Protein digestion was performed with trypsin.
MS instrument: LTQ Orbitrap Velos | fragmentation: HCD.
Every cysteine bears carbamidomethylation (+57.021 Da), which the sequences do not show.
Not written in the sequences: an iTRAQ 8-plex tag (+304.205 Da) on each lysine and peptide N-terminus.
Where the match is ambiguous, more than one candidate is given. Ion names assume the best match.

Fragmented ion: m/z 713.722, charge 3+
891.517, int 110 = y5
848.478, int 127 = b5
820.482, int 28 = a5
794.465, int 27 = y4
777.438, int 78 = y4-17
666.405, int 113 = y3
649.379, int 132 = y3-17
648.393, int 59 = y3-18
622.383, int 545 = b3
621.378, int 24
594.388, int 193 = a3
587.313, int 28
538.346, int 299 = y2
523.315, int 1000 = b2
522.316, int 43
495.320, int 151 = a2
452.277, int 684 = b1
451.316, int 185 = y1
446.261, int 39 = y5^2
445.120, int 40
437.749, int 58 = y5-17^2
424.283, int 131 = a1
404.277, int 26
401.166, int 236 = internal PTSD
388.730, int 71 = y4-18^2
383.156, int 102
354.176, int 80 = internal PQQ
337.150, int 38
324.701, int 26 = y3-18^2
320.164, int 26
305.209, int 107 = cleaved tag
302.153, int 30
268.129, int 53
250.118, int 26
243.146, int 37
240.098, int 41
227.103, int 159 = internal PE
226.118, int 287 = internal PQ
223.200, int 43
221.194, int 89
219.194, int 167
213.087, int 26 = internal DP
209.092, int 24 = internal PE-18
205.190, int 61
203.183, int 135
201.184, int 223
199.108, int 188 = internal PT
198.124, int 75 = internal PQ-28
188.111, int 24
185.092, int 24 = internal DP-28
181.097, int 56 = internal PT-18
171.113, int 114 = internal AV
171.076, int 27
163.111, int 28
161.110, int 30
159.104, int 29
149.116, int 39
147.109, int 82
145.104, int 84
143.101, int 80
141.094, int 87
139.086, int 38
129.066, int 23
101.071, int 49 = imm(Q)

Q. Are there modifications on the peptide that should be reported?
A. Negative.

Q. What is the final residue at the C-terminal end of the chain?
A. Lysine (K)

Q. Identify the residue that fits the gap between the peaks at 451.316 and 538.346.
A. The spacing comes out at 87.030. That corresponds to serine (S), residue mass 87.032.

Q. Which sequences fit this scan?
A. {"FAVPEPTSDPQQSK": 0.99}